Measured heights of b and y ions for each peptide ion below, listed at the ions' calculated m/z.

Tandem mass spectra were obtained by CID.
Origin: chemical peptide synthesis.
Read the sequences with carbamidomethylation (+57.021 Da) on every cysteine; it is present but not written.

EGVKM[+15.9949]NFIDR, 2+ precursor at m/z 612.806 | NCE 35
175.119,157 = y1
187.071,18 = b2
281.139,5 = b5^2+
286.140,44 = b3
290.146,104 = y2
338.160,13 = b6^2+
403.230,125 = y3
406.192,23 = y6^2+
411.694,21 = b7^2+
414.235,52 = b4
468.236,79 = b8^2+
470.239,585 = y7^2+
519.774,224 = y8^2+
548.284,1000 = y9^2+
550.298,172 = y4
561.270,70 = b5
664.341,327 = y5
675.313,46 = b6
811.377,644 = y6
822.381,50 = b7
935.466,37 = b8
939.472,116 = y7
1038.540,15 = y8
1050.492,347 = b9
1095.562,111 = y9

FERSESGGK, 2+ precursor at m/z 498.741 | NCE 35
147.113,104 = y1
204.134,143 = y2
239.119,9 = y5^2+
261.156,154 = y3
277.118,123 = b2
282.635,16 = y6^2+
325.151,38 = b5^2+
348.188,807 = y4
360.685,551 = y7^2+
368.667,31 = b6^2+
397.177,91 = b7^2+
425.207,184 = y8^2+
425.688,184 = b8^2+
433.219,206 = b3
477.230,661 = y5
520.251,106 = b4
564.262,303 = y6
649.294,1000 = b5
720.363,171 = y7
736.326,284 = b6
793.348,368 = b7
849.406,166 = y8
850.369,862 = b8

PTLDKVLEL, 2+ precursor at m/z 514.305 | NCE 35
199.108,245 = b2
261.145,128 = y2
278.160,9 = b5^2+
312.192,52 = b3
327.695,2 = b6^2+
358.713,3 = y6^2+
374.229,102 = y3
384.237,56 = b7^2+
415.255,3 = y7^2+
427.219,232 = b4
448.758,878 = b8^2+
473.297,53 = y4
555.314,127 = b5
601.392,118 = y5
654.382,266 = b6
716.419,368 = y6
767.466,921 = b7
829.503,951 = y7
896.509,1000 = b8
930.551,280 = y8

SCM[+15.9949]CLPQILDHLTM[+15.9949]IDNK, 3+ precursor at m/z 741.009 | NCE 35
245.137,6 = y4^2+
248.070,91 = b2
261.156,104 = y2
369.179,2 = y6^2+
376.183,24 = y3
395.105,27 = b3
489.267,21 = y4
494.250,41 = y8^2+
551.763,18 = y9^2+
555.136,39 = b4
608.306,62 = y10^2+
636.302,21 = y5
668.220,120 = b5
686.296,25 = b11^2+
728.877,46 = y12^2+
777.403,843 = y13^2+
793.362,33 = b13^2+
833.945,211 = y14^2+
850.434,23 = y7
866.880,13 = b14^2+
893.331,18 = b7
913.961,600 = y15^2+
923.422,32 = b15^2+
980.935,152 = b16^2+
987.478,1000 = y16^2+
987.493,1000 = y8
1006.415,33 = b8
1037.957,38 = b17^2+
1067.494,7 = y17^2+
1102.520,27 = y9
1119.500,12 = b9
1215.604,16 = y10
1234.526,7 = b10
1328.688,7 = y11
1456.746,1 = y12
1484.669,2 = b12
1553.799,9 = y13
1585.717,1 = b13
1666.883,1 = y14

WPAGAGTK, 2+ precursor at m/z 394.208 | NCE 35
147.113,23 = y1
217.124,2 = y5^2+
248.160,2 = y2
252.642,6 = y6^2+
284.139,157 = b2
301.169,151 = y7^2+
305.182,25 = y3
355.176,36 = b3
376.219,183 = y4
412.198,4 = b4
433.241,396 = y5
483.235,25 = b5
504.278,449 = y6
540.257,16 = b6
601.330,1000 = y7
641.304,25 = b7

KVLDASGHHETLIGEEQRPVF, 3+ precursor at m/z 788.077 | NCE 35
228.171,5 = b2
264.163,1 = b5^2+
265.155,1 = y2
336.190,1 = b7^2+
341.255,18 = b3
362.207,64 = y3
388.208,2 = y6^2+
456.282,73 = b4
473.249,54 = b9^2+
481.241,13 = y8^2+
518.309,87 = y4
527.319,27 = b5
537.770,174 = b10^2+
537.783,174 = y9^2+
588.294,152 = b11^2+
594.325,23 = y10^2+
614.351,26 = b6
644.836,693 = b12^2+
644.848,693 = y11^2+
646.367,213 = y5
671.372,25 = b7
701.378,656 = b13^2+
709.370,12 = y12^2+
729.889,229 = b14^2+
775.410,144 = y6
777.899,89 = y13^2+
794.410,33 = b15^2+
808.431,104 = b8
846.429,13 = y14^2+
858.931,218 = b16^2+
904.452,157 = y7
918.455,106 = y16^2+
922.961,193 = b17^2+
945.490,80 = b9
961.474,1000 = y8
1001.011,544 = b18^2+
1011.487,201 = y18^2+
1049.537,17 = b19^2+
1068.029,637 = y19^2+
1074.533,394 = b10
1074.558,394 = y9
1099.072,90 = b20^2+
1117.564,461 = y20^2+
1175.580,20 = b11
1187.642,89 = y10
1288.664,129 = b12
1288.690,129 = y11
1401.749,11 = b13
1417.732,41 = y12
1458.770,2 = b14
1554.791,7 = y13
1587.812,1 = b15
1716.855,1 = b16
1748.871,1 = y15
1835.903,1 = y16

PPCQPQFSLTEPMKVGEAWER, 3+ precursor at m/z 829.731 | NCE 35
281.143,17 = y4^2+
304.162,36 = y2
355.143,65 = b3
374.175,22 = y6^2+
423.709,39 = y7^2+
483.202,228 = b4
487.756,188 = y8^2+
490.241,49 = y3
553.277,88 = y9^2+
561.278,280 = y4
580.255,33 = b5
601.803,616 = y10^2+
666.324,79 = y11^2+
690.321,167 = y5
708.313,345 = b6
716.848,188 = y12^2+
747.342,1000 = y6
773.390,161 = y13^2+
821.392,367 = b14^2+
846.410,797 = y7
855.382,247 = b7
870.926,335 = b15^2+
890.440,135 = y15^2+
899.437,124 = b16^2+
942.414,217 = b8
954.470,78 = y16^2+
963.958,115 = b17^2+
974.505,267 = y8
1002.996,905 = y17^2+
1055.498,248 = b9
1067.025,97 = y18^2+
1092.516,42 = b19^2+
1105.546,151 = y9
1156.546,266 = b10
1157.038,266 = b20^2+
1195.567,160 = y20^2+
1202.599,832 = y10
1285.588,587 = b11
1331.641,128 = y11
1382.641,35 = b12
1432.689,94 = y12
1513.681,84 = b13
1545.773,8 = y13
1632.805,4 = y14

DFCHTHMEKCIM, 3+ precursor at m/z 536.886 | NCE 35
150.058,2 = y1
263.103,75 = b2
263.142,75 = y2
276.138,1 = y4^2+
399.653,90 = b6^2+
406.179,75 = y6^2+
423.133,65 = b3
423.173,65 = y3
465.173,46 = b7^2+
474.709,46 = y7^2+
525.232,397 = y8^2+
529.695,28 = b8^2+
551.268,35 = y4
560.192,34 = b4
593.742,271 = b9^2+
593.762,271 = y9^2+
661.240,24 = b5
673.757,1000 = b10^2+
673.777,1000 = y10^2+
680.311,89 = y5
730.299,335 = b11^2+
747.311,19 = y11^2+
798.299,57 = b6
811.351,116 = y6
929.339,10 = b7
948.410,21 = y7
1049.458,11 = y8
1058.382,33 = b8
1186.477,6 = b9
1186.517,6 = y9
1346.507,1 = b10
1346.547,1 = y10